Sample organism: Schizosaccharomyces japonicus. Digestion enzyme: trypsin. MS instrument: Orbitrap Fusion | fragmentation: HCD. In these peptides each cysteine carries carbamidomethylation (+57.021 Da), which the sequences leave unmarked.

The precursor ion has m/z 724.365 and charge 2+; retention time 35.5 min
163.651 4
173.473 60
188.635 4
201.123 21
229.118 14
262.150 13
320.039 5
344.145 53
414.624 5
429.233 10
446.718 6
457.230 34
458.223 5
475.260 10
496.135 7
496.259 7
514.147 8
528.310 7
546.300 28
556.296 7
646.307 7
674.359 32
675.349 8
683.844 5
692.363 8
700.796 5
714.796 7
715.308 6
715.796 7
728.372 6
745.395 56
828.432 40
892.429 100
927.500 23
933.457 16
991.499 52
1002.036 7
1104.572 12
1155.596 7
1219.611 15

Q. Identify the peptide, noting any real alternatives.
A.
#1 DIDLVM[+15.9949]AQANVSR - confident, 99%

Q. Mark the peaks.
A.
262.150: y2
475.260: y4
546.300: y5
674.359: y6
745.395: y7
892.429: y8
446.718: y8²⁺
991.499: y9
1104.572: y10
1219.611: y11
229.118: b2
344.145: b3
457.230: b4
556.296: b5
728.372: y7-NH3
828.432: y8-CH4SO
927.500: y9-CH4SO
201.123: a2
429.233: a4
692.363: precursor-CH4SO²⁺

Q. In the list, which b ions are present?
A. b2, b3, b4 and b5.

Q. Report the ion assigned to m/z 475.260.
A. What appears at m/z 475.260 is y4, namely the last 4 residues (NVSR), charge 1+.

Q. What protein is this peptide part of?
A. Nascent polypeptide-associated complex subunit alpha (egd2, B6JYI0), residues 132 to 144.

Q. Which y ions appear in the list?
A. y2, y4, y5, y6, y7, y8, y9, y10 and y11.